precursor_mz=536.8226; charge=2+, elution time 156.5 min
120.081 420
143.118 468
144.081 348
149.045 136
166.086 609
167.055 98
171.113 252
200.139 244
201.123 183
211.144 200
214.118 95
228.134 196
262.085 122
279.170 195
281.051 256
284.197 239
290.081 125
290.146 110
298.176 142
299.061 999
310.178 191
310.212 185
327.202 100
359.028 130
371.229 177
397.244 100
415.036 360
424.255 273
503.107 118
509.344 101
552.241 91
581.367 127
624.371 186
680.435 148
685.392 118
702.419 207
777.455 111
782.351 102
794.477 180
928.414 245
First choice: GLLSPLVNLF
Reliability: 99%
Close rivals: nothing close
Modified residues: none
Intensity explained: 47%
Bond coverage: 7 of 9
Taxon: Homo sapiens
Observed mass: 1071.631 Da
Peptide ends: one end was not made by the enzyme
Stretches of unproven order: G1-L2, P5-L6
Assigned peaks: 120.081 is F immonium | 143.118 is a(2) | 166.086 is y(1) | 171.113 is b(2) | 279.170 is y(2) | 284.197 is b(3) | 298.176 is internal-LSP | 310.212 is internal-PLV | 327.202 is internal-LVN | 371.229 is b(4) | 397.244 is internal-SPLV | 424.255 is internal-PLVN | 581.367 is b(6) | 680.435 is b(7) | 685.392 is y(6)-NH3 | 702.419 is y(6) | 777.455 is b(8)-NH3 | 794.477 is b(8)

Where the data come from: Sample from Homo sapiens. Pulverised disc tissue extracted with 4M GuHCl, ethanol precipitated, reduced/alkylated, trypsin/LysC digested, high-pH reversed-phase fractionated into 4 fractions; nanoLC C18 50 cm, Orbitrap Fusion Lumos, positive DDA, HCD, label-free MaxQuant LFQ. Experimental condition: material: intervertebral disc; extract: 4M guanidine hydrochloride extract, tryptic peptides; fraction: high pH reversed-phase fraction 2. For digestion, trypsin was used. Instrument and fragmentation method: Orbitrap Fusion Lumos, HCD.